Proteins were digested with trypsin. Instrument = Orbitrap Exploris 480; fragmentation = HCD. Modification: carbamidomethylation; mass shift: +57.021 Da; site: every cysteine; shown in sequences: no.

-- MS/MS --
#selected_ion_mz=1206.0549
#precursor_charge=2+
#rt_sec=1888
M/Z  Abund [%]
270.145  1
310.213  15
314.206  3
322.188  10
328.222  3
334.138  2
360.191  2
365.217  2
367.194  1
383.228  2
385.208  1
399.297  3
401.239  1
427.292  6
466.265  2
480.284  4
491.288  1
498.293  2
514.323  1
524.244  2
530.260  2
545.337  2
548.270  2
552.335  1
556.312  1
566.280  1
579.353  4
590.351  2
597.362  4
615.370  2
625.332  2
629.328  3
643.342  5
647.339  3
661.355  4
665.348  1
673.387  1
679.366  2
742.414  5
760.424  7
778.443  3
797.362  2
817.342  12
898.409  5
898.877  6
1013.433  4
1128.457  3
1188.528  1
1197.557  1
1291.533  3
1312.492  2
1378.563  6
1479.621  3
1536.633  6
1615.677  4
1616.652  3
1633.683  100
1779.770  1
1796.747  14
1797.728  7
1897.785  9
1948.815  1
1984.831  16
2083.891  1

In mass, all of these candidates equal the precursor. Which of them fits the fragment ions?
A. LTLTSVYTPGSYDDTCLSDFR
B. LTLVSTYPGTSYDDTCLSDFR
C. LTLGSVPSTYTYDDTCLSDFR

LTLVSTYPGTSYDDTCLSDFR (B). The counts of b and y ions that match are 16 for A, 22 for B and 9 for C.

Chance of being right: 99%
Ions assigned:
| m/z | ion |
|---|---|
| 310.213 | b3-H2O |
| 314.206 | internal TLV |
| 322.188 | y2 |
| 328.222 | b3 |
| 399.297 | a4 |
| 401.239 | internal TLVS |
| 427.292 | b4 |
| 514.323 | b5 |
| 524.244 | y4 |
| 597.362 | b6-H2O |
| 615.370 | b6 |
| 760.424 | b7-H2O |
| 778.443 | b7 |
| 797.362 | y6 |
| 817.342 | y14++ |
| 898.409 | y7 |
| 898.877 | y15++ |
| 1013.433 | y8 |
| 1128.457 | y9 |
| 1197.557 | p-NH3++ |
| 1291.533 | y10 |
| 1378.563 | y11 |
| 1479.621 | y12 |
| 1536.633 | y13 |
| 1615.677 | y14-H2O |
| 1616.652 | y14-NH3 |
| 1633.683 | y14 |
| 1796.747 | y15 |
| 1897.785 | y16 |
| 1984.831 | y17 |
| 2083.891 | y18 |